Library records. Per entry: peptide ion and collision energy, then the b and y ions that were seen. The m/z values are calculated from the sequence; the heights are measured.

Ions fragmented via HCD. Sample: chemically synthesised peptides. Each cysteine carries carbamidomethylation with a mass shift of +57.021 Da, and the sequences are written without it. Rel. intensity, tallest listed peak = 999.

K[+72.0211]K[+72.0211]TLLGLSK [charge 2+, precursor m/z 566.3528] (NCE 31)
147.113/999 y1
234.145/349 y2
347.229/137 y3
393.242/34 b6++
401.239/393 b2
404.250/257 y4
502.287/79 b3
517.334/186 y5
630.419/108 y6
728.455/41 b5
731.466/559 y7
785.477/22 b6
898.561/16 b7
931.582/167 y8
985.593/27 b8

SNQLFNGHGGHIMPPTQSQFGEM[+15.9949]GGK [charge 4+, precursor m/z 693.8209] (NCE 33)
147.113/311 y1
202.082/321 b2
261.156/256 y3
330.141/427 b3
408.191/255 y4
443.225/133 b4
537.234/66 y5
575.263/373 b11++
594.255/919 y6
631.805/173 b12++
690.316/268 y20+++
690.317/268 y13++
697.325/436 b13++
741.324/999 y7
745.852/115 b14++
869.382/193 y8
908.931/139 b17++
952.447/122 b18++
956.414/399 y9
1149.518/265 b11
1262.603/197 b12
1393.643/842 b13

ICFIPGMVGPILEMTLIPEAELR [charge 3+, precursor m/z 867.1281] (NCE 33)
175.119/326 y1
274.122/367 b2
288.203/180 y2
357.693/60 y6++
414.235/20 y7++
417.246/16 y3
421.190/519 b3
488.283/85 y4
534.274/125 b4
617.325/33 y5
714.378/999 y6
819.389/51 b7
827.462/325 y7
918.458/45 b8
940.546/157 y8
975.479/29 b9
1041.594/188 y9
1163.631/36 y21++
1172.634/123 y10
1301.677/95 y11
1414.761/34 y12
1681.919/22 y15

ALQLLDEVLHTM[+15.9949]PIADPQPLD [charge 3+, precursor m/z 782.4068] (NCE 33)
185.128/221 b2
247.129/209 y2
313.187/583 b3
344.182/999 y3
426.271/219 b4
539.355/67 b5
569.293/48 y5
654.382/18 b6
783.425/239 b7
831.450/25 b15++
882.493/57 b8
995.577/23 b9
1132.636/51 b10
1137.588/23 y20++
1233.684/38 b11
1380.719/141 b12
1590.856/22 b14
1661.893/37 b15
1776.920/43 b16

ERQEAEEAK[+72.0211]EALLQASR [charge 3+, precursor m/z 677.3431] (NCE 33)
175.119/249 y1
231.127/18 y4++
262.151/177 y2
286.151/28 b2
287.669/40 y5++
333.188/285 y3
414.210/39 b3
436.691/29 b7++
461.247/635 y4
543.252/98 b4
544.309/18 y9++
572.267/172 b9++
574.331/938 y5
614.289/145 b5
636.789/165 b10++
672.307/116 b11++
687.415/681 y6
743.332/288 b6
758.452/939 y7
872.374/464 b7
887.495/999 y8
943.412/630 b8
1087.611/210 y9
1143.528/223 b9
1158.648/72 y10
1272.570/152 b10
1343.607/214 b11
1456.691/46 b12
1569.776/18 b13

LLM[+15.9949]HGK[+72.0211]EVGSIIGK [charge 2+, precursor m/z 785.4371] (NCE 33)
147.113/273 y1
204.134/999 y2
227.175/149 b2
317.218/577 y3
374.211/152 b3
430.302/104 y4
449.229/39 b7++
498.763/52 b8++
511.270/66 b4
527.273/66 b9++
530.306/35 y10++
568.291/81 b5
570.790/79 b10++
574.356/212 y6
598.835/283 y11++
672.353/250 y12++
673.424/100 y7
728.895/66 y13++
768.407/107 b6
802.467/131 y8
897.450/229 b7
996.518/208 b8
1002.583/84 y9
1053.540/124 b9
1059.604/384 y10
1140.572/275 b10
1196.663/343 y11
1253.656/209 b11
1366.740/159 b12

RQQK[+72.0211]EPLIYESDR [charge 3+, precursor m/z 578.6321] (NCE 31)
175.119/999 y1
307.174/141 b4++
335.146/16 y5++
371.696/60 b5++
377.178/285 y3
413.226/151 b3
420.222/282 b6++
476.764/14 b7++
496.756/220 y8++
506.221/380 y4
613.342/290 b4
614.838/59 b9++
669.284/622 y5
742.384/654 b5
780.389/431 b12++
782.368/669 y6
895.452/223 y7
952.521/98 b7
992.505/158 y8
1065.605/92 b8

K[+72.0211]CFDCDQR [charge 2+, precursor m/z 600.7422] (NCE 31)
175.119/461 y1
303.178/999 y2
418.204/66 y3
420.669/6 y6++
623.249/14 b4